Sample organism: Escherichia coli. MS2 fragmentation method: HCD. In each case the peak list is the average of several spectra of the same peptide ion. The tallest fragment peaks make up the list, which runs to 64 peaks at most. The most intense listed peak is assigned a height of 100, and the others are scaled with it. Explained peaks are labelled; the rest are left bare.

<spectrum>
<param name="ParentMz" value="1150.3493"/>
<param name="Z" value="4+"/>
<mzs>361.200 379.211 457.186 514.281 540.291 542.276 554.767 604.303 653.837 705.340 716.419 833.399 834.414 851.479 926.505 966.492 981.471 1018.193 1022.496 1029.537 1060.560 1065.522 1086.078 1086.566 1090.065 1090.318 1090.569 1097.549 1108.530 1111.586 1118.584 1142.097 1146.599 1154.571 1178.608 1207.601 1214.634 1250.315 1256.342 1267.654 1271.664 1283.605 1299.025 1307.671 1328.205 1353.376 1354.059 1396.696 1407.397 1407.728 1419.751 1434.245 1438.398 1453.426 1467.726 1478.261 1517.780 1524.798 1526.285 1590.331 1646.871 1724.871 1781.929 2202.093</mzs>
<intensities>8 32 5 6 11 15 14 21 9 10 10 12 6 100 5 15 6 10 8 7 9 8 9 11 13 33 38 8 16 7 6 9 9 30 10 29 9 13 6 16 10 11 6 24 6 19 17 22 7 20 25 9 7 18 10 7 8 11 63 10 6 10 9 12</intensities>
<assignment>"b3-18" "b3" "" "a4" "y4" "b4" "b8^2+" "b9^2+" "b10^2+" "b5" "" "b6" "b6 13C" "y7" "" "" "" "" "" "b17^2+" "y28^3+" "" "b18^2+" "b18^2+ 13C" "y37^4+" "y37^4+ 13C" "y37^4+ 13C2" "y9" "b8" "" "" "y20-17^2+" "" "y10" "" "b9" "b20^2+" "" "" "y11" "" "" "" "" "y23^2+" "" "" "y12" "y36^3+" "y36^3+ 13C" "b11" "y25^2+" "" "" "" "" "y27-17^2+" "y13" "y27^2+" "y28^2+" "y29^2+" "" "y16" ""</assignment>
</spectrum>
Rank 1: LQHYYQFQVVIKPSPDNIQELYLGSLKELGMDPTIHDIR, secure, 99%
Chemical formula: C210H325N53O61S; Theoretical neutral mass: 4597.3679 Da; Intensity explained: 72%; Cleavages seen: 23 of 38; From protein: Glycine--tRNA ligase alpha subunit (glyQ, P00960); Location: 77-115; Species: Escherichia coli; Order not shown by the fragments: L1-Q2, F7-Q8, P13-S14, P15-D16, Q19-E20, L21-L23, G24-L26, M31-D32, P33-I35, H36-R39